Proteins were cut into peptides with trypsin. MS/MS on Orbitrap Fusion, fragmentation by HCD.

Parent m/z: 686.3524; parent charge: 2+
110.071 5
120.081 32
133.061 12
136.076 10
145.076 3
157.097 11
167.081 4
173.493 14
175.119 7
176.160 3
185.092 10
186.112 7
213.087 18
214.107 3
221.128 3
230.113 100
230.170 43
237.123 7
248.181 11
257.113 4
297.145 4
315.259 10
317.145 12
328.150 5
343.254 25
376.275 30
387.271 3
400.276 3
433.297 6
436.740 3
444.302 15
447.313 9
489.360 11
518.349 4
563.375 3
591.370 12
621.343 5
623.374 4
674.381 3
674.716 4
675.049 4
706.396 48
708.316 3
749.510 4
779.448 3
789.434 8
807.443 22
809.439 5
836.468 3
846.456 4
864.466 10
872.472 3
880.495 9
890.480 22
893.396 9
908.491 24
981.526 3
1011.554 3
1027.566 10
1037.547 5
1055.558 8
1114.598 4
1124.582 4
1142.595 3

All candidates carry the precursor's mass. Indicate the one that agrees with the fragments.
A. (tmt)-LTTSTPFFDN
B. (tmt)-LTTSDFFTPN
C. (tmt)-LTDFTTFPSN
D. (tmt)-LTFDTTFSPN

D, peptide (tmt)-LTFDTTFSPN. Matched b and y ions: 3 for A, 5 for B, 8 for C and 11 for D.

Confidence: secure
Annotation: 120.081 (imm(F)), 133.061 (y1), 157.097 (internal SP-CO), 167.081 (internal SP-H2O), 185.092 (internal SP), 213.087 (y2-NH3), 230.113 (y2), 230.170 (whole tag), 315.259 (a1), 317.145 (y3), 343.254 (b1), 444.302 (b2), 563.375 (a3), 591.370 (b3), 706.396 (b4), 779.448 (a5), 789.434 (b5-H2O), 807.443 (b5), 880.495 (a6), 890.480 (b6-H2O), 908.491 (b6), 1027.566 (a7), 1037.547 (b7-H2O), 1055.558 (b7), 1114.598 (a8), 1124.582 (b8-H2O), 1142.595 (b8)